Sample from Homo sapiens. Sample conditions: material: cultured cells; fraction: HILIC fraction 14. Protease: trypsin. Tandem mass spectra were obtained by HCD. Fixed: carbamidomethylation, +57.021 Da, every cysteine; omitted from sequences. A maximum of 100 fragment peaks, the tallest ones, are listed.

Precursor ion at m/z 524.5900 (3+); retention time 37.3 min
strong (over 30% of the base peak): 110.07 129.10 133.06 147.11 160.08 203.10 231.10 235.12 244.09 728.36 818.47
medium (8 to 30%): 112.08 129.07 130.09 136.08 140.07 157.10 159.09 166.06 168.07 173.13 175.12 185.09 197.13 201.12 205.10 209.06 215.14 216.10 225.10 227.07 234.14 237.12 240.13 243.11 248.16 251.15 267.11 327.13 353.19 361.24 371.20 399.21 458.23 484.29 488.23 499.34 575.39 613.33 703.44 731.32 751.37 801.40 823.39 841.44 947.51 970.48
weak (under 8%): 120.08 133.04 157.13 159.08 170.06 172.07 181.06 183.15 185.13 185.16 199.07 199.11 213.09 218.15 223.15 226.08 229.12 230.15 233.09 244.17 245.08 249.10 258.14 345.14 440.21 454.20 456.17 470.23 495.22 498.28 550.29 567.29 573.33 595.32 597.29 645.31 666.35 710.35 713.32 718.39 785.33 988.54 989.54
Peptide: DQTEKEIDEIHSK (prob. 0.99)
Modifications: none | Calculated monoisotopic mass: 1570.7475 Da | Precursor mass error: +0.4 ppm | Share of listed intensity explained: 33% | Organism: Homo sapiens | Observed mass: 1570.748 Da | Residues the ladder does not order: D1-Q2, E4-K5
Annotated peaks:
- 147.11: y1
- 234.14: y2
- 371.20: y3
- 484.29: y4
- 613.33: y5
- 728.36: y6
- 841.44: y7
- 970.48: y8
- 244.09: b2
- 345.14: b3
- 731.32: b6
- 129.10: y1-H2O
- 130.09: y1-NH3
- 353.19: y3-H2O
- 595.32: y5-H2O
- 710.35: y6-H2O
- 226.08: b2-H2O
- 227.07: b2-NH3
- 327.13: b3-H2O
- 456.17: b4-H2O
- 216.10: a2
- 488.23: int(TEKE)
- 495.22: int(DEIH)
- 110.07: imm H